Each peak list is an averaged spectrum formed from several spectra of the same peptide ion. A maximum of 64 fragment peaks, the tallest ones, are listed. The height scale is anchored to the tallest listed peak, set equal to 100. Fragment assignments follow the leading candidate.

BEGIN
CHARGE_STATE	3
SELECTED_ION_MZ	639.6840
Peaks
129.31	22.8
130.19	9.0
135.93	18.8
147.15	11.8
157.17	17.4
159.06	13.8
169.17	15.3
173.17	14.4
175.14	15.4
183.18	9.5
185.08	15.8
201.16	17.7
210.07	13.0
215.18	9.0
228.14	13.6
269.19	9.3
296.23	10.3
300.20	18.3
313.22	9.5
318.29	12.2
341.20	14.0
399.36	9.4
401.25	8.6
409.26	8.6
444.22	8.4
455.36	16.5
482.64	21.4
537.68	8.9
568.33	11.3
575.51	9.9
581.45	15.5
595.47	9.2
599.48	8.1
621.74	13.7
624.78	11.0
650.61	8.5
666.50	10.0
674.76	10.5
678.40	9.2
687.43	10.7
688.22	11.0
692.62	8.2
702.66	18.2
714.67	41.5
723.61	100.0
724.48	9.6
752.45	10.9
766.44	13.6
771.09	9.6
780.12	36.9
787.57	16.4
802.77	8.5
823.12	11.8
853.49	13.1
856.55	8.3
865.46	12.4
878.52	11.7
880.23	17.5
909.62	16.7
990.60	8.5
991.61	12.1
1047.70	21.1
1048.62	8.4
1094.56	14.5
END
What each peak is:
147.15 y1
318.29 y3
455.36 y4
568.33 y5
752.45 y7
853.49 y8
990.60 y9
1047.70 y10
723.61 y14^2+
780.12 y15^2+
880.23 y17^2+
159.06 b2
714.67 y14-H2O^2+
341.20 b4-H2O
228.14 b3-H2O or y4^2+
1048.62 y10 isotope
Candidate sequences:
#1 ASSILPAMVGHTIAIHNGK 99%
Backbone bonds with an ion: 11 of 18

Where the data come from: The biological material was derived from Zea mays. The technique used to fragment the peptides was HCD. Fragment tolerance: 0.5 m/z.